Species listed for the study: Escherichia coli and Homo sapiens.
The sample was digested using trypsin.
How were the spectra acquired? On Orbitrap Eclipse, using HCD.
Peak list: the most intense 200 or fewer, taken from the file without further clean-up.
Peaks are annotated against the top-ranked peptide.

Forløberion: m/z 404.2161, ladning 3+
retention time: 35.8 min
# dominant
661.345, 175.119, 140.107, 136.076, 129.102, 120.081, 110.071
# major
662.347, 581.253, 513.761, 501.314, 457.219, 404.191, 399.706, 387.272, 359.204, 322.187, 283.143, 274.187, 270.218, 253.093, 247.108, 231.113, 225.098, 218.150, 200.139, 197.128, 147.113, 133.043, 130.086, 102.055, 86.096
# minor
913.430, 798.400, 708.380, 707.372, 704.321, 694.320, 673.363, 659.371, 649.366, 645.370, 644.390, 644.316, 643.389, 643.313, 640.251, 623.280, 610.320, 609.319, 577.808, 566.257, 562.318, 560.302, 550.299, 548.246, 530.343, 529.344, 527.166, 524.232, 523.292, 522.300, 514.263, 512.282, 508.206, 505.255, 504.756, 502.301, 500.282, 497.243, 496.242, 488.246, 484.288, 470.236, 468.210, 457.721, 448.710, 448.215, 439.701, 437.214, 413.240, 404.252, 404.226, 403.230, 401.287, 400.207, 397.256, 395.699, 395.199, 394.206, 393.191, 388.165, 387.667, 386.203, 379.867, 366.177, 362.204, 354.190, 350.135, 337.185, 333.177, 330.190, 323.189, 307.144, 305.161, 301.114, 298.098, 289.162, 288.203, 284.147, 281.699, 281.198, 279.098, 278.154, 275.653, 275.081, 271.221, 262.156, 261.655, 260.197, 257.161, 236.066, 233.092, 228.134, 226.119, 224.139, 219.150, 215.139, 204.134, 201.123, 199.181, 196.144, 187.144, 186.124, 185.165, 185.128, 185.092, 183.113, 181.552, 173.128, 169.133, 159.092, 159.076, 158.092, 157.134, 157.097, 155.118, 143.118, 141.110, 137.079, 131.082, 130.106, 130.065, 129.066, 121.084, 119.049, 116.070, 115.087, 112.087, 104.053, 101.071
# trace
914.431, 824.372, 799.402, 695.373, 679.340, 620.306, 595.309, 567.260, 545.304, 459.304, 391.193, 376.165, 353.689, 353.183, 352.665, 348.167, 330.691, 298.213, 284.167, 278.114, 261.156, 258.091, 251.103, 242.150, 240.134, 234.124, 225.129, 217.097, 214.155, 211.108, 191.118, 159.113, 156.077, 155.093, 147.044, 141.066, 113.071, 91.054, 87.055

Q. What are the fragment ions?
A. y1 175.12 | y2 322.19 | y4 550.30 | y4 2+ 275.65 | y6 798.40 | y6 2+ 399.71 | b4 560.30 | b5 661.35 | y1-NH3 158.09 | y2-NH3 305.16 | y6-NH3 2+ 391.19 | b5-NH3 644.32 | a1 101.07 | Imm-E 102.06 | Imm-R-NH3 112.09 | Imm-F 120.08 | Imm-F isotope 121.08 | y2 isotope 323.19 | y6 2+ isotope 400.21 | b5 isotope 662.35 | y6 isotope 799.40

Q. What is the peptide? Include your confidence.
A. QRQFTEVFR (good, 85%)

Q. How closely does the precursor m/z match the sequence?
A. With a calculated m/z of 404.2158, the error comes to +0.8 ppm.

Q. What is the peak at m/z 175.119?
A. m/z 175.119 corresponds to y1, i.e. the last residue (R), charge 1+.

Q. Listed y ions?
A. y1, y2, y4 and y6.